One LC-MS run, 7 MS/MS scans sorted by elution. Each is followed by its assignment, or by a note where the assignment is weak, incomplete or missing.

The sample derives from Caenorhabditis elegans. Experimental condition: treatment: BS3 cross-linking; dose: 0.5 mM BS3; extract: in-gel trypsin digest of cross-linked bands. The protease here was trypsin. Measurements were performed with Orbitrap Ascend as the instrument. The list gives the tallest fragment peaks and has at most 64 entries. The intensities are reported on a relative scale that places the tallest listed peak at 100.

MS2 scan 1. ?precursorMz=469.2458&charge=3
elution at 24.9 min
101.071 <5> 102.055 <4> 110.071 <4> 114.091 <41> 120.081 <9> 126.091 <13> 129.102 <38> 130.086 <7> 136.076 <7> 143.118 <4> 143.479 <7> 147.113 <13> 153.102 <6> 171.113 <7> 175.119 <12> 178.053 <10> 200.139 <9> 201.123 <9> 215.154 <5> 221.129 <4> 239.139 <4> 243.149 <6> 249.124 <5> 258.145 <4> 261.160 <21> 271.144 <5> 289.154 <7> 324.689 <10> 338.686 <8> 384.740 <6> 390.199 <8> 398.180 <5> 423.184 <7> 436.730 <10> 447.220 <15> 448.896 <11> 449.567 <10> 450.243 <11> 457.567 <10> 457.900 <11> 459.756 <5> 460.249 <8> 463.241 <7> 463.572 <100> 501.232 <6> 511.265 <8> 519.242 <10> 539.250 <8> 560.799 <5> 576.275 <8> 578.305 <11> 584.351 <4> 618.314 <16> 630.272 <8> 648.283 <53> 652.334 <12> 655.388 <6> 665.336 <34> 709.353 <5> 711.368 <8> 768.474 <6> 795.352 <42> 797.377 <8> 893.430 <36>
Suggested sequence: [+42.0106]-KDVKPMSQQFR, 0.65; alternatively K[+42.0106]DVKPMSQQFR, 0.20
Identified fragments (first sequence):
* 175.119 = y1
* 450.243 = y3
* 578.305 = y4
* 665.336 = y5
* 893.430 = y7
* 447.220 = y7(2+)
* 511.265 = y8(2+)
* 560.799 = y9(2+)
* 618.314 = y10(2+)
* 171.113 = b1
* 143.118 = a1
* 258.145 = a2
* 463.241 = prec-H2O(3+)
* 463.572 = prec-NH3(3+)
* 101.071 = immonium Q
* 120.081 = immonium F

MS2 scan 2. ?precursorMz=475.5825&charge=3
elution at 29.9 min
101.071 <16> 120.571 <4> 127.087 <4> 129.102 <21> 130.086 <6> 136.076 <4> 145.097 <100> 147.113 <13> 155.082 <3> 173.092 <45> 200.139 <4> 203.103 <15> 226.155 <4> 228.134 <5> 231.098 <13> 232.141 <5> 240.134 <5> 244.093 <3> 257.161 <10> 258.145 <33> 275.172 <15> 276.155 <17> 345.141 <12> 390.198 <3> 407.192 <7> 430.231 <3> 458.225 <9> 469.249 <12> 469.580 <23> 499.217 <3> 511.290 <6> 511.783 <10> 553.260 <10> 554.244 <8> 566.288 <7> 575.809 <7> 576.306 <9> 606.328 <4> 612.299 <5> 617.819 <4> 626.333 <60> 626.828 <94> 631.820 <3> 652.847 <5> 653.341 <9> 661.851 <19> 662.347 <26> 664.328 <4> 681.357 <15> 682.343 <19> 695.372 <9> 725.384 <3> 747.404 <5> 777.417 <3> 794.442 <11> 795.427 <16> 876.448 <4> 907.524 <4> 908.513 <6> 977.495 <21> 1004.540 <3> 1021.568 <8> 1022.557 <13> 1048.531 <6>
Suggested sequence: TATENLIKYDQK at M+1, 0.40; alternatively TATENLIKYDQ[+0.9840]K, 0.15
Identified fragments (first sequence):
* 147.113 = y1
* 275.172 = y2
* 390.198 = y3
* 553.260 = y4
* 681.357 = y5
* 794.442 = y6
* 907.524 = y7
* 1021.568 = y8
* 511.290 = y8(2+)
* 575.809 = y9(2+)
* 626.333 = y10(2+)
* 661.851 = y11(2+)
* 173.092 = b2
* 129.102 = y1-H2O
* 130.086 = y1-NH3
* 257.161 = y2-H2O
* 258.145 = y2-NH3
* 664.328 = y5-NH3
* 777.417 = y6-NH3
* 1004.540 = y8-NH3
* 617.819 = y10-NH3(2+)
* 652.847 = y11-H2O(2+)
* 653.341 = y11-NH3(2+)
* 155.082 = b2-H2O
* 499.217 = b5-H2O
* 612.299 = b6-H2O
* 725.384 = b7-H2O
* 566.288 = b10-H2O(2+)
* 145.097 = a2
* 469.249 = prec-H2O(3+)
* 469.580 = prec-NH3(3+)
* 200.139 = int(NL-CO)
* 203.103 = int(TE-CO)
* 228.134 = int(NL)
* 231.098 = int(TE)
* 244.093 = int(EN)
* 345.141 = int(TEN)
* 407.192 = int(KYD)
* 458.225 = int(TENL)
* 101.071 = immonium Q
* 136.076 = immonium Y
* 576.306 = y9(2+)+i
* 662.347 = y11(2+)+i

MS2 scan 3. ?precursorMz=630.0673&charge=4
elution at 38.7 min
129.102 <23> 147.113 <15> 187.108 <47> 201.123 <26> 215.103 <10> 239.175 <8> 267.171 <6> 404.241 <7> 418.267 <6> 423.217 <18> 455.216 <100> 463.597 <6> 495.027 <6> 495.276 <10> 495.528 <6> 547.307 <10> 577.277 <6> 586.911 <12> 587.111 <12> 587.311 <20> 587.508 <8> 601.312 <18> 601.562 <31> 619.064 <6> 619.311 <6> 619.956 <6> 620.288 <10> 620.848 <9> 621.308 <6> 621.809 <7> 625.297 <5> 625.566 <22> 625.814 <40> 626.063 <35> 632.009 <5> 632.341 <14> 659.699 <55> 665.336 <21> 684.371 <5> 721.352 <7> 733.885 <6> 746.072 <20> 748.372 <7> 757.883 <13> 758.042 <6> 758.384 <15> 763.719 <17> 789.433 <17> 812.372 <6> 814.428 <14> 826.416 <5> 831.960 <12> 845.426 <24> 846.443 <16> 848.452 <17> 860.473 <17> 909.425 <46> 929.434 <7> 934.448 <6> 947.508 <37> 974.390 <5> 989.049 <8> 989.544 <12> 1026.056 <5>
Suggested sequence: DLKVH[+57.0215]SEEYEKNQAEIEATVK, 0.30; alternatively DLK[+57.0215]VHSEEYEKNQAEIEATVK, 0.25; alternatively D[+57.0215]LKVHSEEYEKNQAEIEATVK, 0.10; alternatively [+57.0215]-DLKVHSEEYEKNQAEIEATVK, 0.05
Identified fragments (first sequence):
* 147.113 = y1
* 418.267 = y4
* 547.307 = y5
* 789.433 = y7
* 860.473 = y8
* 826.416 = y14(2+)
* 934.448 = y16(2+)
* 763.719 = y19(3+)
* 601.312 = y20(4+)
* 929.434 = b15(2+)
* 619.956 = b15(3+)
* 129.102 = y1-H2O
* 201.123 = a2
* 625.566 = prec-H2O(4+)
* 625.814 = prec-NH3(4+)
* 601.562 = y20(4+)+i
* 620.288 = b15(3+)+i
* 626.063 = prec-NH3(4+)+i

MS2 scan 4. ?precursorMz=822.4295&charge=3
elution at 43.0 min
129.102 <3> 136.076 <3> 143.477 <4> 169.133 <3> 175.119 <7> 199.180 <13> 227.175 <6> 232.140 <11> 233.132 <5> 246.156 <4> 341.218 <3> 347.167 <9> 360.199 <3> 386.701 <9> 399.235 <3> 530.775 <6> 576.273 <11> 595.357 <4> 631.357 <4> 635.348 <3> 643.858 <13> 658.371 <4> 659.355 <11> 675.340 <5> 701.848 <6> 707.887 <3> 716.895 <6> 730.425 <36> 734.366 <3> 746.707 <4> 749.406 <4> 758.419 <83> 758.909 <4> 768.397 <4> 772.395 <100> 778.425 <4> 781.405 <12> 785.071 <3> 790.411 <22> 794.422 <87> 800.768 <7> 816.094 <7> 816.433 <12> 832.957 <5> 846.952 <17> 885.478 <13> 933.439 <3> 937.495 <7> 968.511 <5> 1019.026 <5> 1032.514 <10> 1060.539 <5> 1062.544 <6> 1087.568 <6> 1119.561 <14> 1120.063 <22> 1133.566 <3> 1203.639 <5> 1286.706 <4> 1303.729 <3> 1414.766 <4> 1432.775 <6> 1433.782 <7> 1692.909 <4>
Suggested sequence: unidentified

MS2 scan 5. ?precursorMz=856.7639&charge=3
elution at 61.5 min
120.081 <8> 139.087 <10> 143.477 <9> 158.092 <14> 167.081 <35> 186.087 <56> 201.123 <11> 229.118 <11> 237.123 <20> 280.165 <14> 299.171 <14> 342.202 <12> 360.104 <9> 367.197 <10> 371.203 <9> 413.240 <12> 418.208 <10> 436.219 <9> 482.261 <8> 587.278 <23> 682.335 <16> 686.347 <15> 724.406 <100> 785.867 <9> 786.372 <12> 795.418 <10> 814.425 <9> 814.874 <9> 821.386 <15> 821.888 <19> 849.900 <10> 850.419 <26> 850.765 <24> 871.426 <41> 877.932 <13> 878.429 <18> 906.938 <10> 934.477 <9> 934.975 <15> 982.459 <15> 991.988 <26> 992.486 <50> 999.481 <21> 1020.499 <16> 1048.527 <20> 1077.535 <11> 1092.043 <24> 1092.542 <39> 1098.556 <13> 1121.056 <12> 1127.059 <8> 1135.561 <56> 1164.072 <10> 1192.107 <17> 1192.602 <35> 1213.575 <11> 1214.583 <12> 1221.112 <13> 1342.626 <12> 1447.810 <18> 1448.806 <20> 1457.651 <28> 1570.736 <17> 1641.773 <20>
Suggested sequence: [+57.0215]-AGLSSIDLLALDEDVQGQVSESHK, 0.65
Identified fragments:
* 371.203 = y3
* 587.278 = y5
* 686.347 = y6
* 871.426 = y8
* 436.219 = y8(2+)
* 999.481 = y9
* 1098.556 = y10
* 1213.575 = y11
* 1342.626 = y12
* 1457.651 = y13
* 1570.736 = y14
* 785.867 = y14(2+)
* 1641.773 = y15
* 821.386 = y15(2+)
* 877.932 = y16(2+)
* 934.477 = y17(2+)
* 991.988 = y18(2+)
* 1048.527 = y19(2+)
* 1092.043 = y20(2+)
* 1135.561 = y21(2+)
* 1192.107 = y22(2+)
* 186.087 = b2
* 299.171 = b3
* 814.425 = b8
* 982.459 = y9-NH3
* 1127.059 = y21-NH3(2+)
* 158.092 = a2
* 850.765 = prec-H2O(3+)
* 201.123 = int(LS)
* 229.118 = int(ID)
* 342.202 = int(IDL)
* 360.104 = int(DED)
* 413.240 = int(DLLA)
* 786.372 = y14(2+)+i
* 821.888 = y15(2+)+i
* 878.429 = y16(2+)+i
* 934.975 = y17(2+)+i
* 992.486 = y18(2+)+i
* 1092.542 = y20(2+)+i
* 1192.602 = y22(2+)+i
* 1214.583 = y11+i

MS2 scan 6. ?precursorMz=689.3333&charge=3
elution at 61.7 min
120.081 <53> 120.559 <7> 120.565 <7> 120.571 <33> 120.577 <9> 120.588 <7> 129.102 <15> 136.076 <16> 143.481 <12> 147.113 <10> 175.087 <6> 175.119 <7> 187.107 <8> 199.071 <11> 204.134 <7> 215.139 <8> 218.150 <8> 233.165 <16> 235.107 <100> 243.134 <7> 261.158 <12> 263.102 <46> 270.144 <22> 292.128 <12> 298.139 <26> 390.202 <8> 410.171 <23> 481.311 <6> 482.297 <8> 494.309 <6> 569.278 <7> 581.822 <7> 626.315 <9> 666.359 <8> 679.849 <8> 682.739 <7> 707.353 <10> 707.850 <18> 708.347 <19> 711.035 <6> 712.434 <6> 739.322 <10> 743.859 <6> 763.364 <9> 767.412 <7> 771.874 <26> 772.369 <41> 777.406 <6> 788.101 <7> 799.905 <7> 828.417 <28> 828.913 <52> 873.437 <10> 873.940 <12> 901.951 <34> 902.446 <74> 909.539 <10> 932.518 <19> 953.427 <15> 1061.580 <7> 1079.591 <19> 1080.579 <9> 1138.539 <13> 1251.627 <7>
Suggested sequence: DFFIEYLK[+58.0055]DVNENYAK, 0.65
Identified fragments:
* 147.113 = y1
* 218.150 = y2
* 1138.539 = y9
* 1251.627 = y10
* 626.315 = y10(2+)
* 707.850 = y11(2+)
* 772.369 = y12(2+)
* 828.913 = y13(2+)
* 902.446 = y14(2+)
* 263.102 = b2
* 410.171 = b3
* 129.102 = y1-H2O
* 763.364 = y12-H2O(2+)
* 235.107 = a2
* 215.139 = int(IE-CO)
* 233.165 = int(FI-CO)
* 243.134 = int(IE)
* 261.158 = int(FI)
* 390.202 = int(FIE)
* 120.081 = immonium F
* 136.076 = immonium Y
* 708.347 = y11(2+)+i

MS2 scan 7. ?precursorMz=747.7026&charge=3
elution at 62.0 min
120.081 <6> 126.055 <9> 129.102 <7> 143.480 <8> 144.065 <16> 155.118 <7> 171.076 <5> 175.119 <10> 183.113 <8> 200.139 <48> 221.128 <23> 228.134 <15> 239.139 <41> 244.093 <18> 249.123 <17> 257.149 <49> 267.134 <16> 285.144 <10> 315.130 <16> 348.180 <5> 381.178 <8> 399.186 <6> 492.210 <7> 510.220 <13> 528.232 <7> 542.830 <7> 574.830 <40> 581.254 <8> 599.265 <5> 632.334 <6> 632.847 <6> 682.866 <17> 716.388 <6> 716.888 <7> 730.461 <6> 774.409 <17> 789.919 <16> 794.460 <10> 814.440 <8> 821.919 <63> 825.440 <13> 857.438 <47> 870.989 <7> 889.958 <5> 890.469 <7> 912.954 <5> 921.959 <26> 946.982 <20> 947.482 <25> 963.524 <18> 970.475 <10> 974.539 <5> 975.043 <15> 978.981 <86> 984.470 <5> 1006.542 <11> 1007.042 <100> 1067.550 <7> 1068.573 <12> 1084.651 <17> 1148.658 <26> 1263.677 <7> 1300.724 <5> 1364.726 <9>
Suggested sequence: [+42.0106]-EINEAFMTDPEKFM[+15.9949]LLVR, 0.35
Identified fragments:
* 175.119 = y1
* 794.460 = y6
* 1148.658 = y9
* 574.830 = y9(2+)
* 1263.677 = y10
* 1364.726 = y11
* 682.866 = y11(2+)
* 821.919 = y13(2+)
* 857.438 = y14(2+)
* 921.959 = y15(2+)
* 978.981 = y16(2+)
* 285.144 = b2
* 399.186 = b3
* 528.232 = b4
* 599.265 = b5
* 730.461 = y6-CH4SO
* 1084.651 = y9-CH4SO
* 542.830 = y9-CH4SO(2+)
* 1300.724 = y11-CH4SO
* 789.919 = y13-CH4SO(2+)
* 825.440 = y14-CH4SO(2+)
* 889.958 = y15-CH4SO(2+)
* 912.954 = y15-H2O(2+)
* 946.982 = y16-CH4SO(2+)
* 970.475 = y16-NH3(2+)
* 267.134 = b2-H2O
* 381.178 = b3-H2O
* 510.220 = b4-H2O
* 581.254 = b5-H2O
* 144.065 = a1
* 257.149 = a2
* 200.139 = int(IN-CO)
* 228.134 = int(IN)
* 244.093 = int(NE)
* 315.130 = int(NEA)
* 120.081 = immonium F
* 947.482 = y16-CH4SO(2+)+i